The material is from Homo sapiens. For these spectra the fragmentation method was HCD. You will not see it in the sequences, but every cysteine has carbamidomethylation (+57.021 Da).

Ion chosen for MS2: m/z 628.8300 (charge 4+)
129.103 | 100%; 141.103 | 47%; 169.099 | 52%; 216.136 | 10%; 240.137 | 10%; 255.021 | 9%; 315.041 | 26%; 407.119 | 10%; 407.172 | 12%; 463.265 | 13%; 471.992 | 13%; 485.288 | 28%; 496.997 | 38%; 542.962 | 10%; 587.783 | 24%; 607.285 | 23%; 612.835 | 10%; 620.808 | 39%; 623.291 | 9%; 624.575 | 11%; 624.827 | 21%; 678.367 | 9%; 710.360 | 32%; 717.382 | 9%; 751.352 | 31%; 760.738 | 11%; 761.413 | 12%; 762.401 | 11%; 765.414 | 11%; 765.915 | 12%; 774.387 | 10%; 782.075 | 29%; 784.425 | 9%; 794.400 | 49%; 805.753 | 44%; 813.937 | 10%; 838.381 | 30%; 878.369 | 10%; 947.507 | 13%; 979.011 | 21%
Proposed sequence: PAATSKPSGKPAPENLKSPSWM(ox)SK, probability 0.90
Molecular formula: C110H178N30O35S | Calculated monoisotopic mass: 2511.2792 Da | Share of listed intensity explained: 64% | Protein: Protein phosphatase Slingshot homolog 1 (SSH1, Q8WYL5) | Protein positions: 1025-1048 | Species: Homo sapiens | Precursor neutral mass: 2511.291 Da
Annotated peaks:
129.103 | 100% (y1-H2O); 141.103 | 47% (a2); 169.099 | 52% (b2); 216.136 | 10% (y2-H2O); 240.137 | 10% (b3); 255.021 | 9% (n/a); 315.041 | 26% (n/a); 407.119 | 10% (n/a); 407.172 | 12% (n/a); 463.265 | 13% (b10^2); 471.992 | 13% (n/a); 485.288 | 28% (n/a); 496.997 | 38% (n/a); 542.962 | 10% (n/a); 587.783 | 24% (n/a); 607.285 | 23% (n/a); 612.835 | 10% (precursor-CH4SO^4); 620.808 | 39% (n/a); 623.291 | 9% (n/a); 624.575 | 11% (precursor-NH3^4); 624.827 | 21% (precursor-NH3^4 iso1); 678.367 | 9% (n/a); 710.360 | 32% (y12^2); 717.382 | 9% (b15^2); 751.352 | 31% (y6); 760.738 | 11% (n/a); 761.413 | 12% (n/a); 762.401 | 11% (y14-CH4SO^2); 765.414 | 11% (b16-NH3^2); 765.915 | 12% (b16-NH3^2 iso1); 774.387 | 10% (y7-CH4SO); 782.075 | 29% (y22^3); 784.425 | 9% (n/a); 794.400 | 49% (y14^2); 805.753 | 44% (y23^3); 813.937 | 10% (n/a); 838.381 | 30% (y7); 878.369 | 10% (n/a); 947.507 | 13% (n/a); 979.011 | 21% (y18^2)